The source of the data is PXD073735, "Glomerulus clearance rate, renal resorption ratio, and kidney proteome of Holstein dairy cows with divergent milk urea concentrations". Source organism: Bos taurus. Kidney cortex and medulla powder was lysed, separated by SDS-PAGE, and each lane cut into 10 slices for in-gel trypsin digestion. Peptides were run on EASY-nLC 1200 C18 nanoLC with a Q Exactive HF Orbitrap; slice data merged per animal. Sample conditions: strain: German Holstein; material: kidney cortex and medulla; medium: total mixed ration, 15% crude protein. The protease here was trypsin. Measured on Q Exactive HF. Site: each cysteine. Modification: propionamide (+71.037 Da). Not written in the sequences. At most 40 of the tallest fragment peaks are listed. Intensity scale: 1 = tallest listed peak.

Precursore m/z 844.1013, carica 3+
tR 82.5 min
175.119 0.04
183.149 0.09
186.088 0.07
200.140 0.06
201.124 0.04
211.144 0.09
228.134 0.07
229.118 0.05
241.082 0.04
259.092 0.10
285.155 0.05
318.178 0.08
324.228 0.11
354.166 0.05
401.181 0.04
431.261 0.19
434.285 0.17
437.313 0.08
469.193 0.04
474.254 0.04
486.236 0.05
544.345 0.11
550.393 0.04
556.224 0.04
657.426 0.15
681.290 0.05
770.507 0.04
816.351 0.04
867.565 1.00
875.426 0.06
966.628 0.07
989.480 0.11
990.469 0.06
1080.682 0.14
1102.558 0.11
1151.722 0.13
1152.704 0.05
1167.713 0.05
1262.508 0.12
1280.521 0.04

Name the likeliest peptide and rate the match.
EELDSLM[Oxidation]TDETVANVPILILGNK
Estimated confidence: 99%

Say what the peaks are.
867.565,y8
431.261,y4
434.285,y8++
657.426,y6
1080.682,y10
1151.722,y11
1262.508,b11-H2O
324.228,internal PIL
544.345,y5
259.092,b2
183.149,internal PI-CO
211.144,internal PI
318.178,y3
437.313,internal PILI
966.628,y9
186.088,internal AN
229.118,internal LD
285.155,internal VAN
354.166,b3-H2O
816.351,b7-H2O
556.224,b5-H2O
469.193,b4-H2O
201.124,internal SL
1280.521,b11
550.393,internal PILIL
770.507,y7
241.082,b2-H2O

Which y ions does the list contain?
y3, y4, y5, y6, y7, y8, y9, y10 and y11.